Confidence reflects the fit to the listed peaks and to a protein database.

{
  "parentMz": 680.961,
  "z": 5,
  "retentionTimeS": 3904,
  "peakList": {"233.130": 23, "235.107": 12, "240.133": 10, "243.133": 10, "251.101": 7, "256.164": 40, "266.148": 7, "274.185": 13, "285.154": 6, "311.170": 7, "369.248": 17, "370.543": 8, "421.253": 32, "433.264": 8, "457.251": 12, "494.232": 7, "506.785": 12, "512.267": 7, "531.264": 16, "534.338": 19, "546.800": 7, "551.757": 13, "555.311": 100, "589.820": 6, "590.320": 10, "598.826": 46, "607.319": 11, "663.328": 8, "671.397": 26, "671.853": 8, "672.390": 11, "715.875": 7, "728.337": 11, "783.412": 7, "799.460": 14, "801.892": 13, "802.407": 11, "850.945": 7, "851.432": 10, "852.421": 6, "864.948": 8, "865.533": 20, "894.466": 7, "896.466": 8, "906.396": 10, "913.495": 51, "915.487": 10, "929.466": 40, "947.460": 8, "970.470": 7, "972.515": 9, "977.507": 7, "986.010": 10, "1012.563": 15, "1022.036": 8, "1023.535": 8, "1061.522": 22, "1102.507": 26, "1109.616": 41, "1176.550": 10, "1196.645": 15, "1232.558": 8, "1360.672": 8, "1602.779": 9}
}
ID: (+57.02)-VVLEKFDIELAHGGYELAYSPVNQHIFVR
ID confidence: 75%
Lower-ranked matches: other (25%)
Observed mass: 3399.769 Da
Interpreted peaks: 235.107 -> int(AY) | 243.133 -> int(LE) | 251.101 -> int(YS) | 256.164 -> b_2 | 274.185 -> y_2 | 311.170 -> int(PVN) | 369.248 -> b_3 | 370.543 -> y_9(3+) | 421.253 -> y_3 | 457.251 -> y_7(2+) | 506.785 -> y_8(2+) | 534.338 -> y_4 | 546.800 -> y_9-NH3(2+) | 555.311 -> y_9(2+) | 589.820 -> y_10-H2O(2+) | 590.320 -> y_10-NH3(2+) | 598.826 -> y_10(2+) | 671.397 -> y_5 | 715.875 -> y_12(2+) | 783.412 -> b_14(2+) | 799.460 -> y_6 | 850.945 -> precursor(4+) | 864.948 -> b_15(2+) | 896.466 -> y_7-NH3 | 913.495 -> y_7 | 929.466 -> b_16(2+) | 986.010 -> b_17(2+) | 1012.563 -> y_8 | 1109.616 -> y_9 | 1196.645 -> y_10

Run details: This sample is of Phaeodactylum tricornutum origin. Conditions of this sample: material: cells. Cleavage enzyme: trypsin. Spectra were acquired on Q Exactive Plus.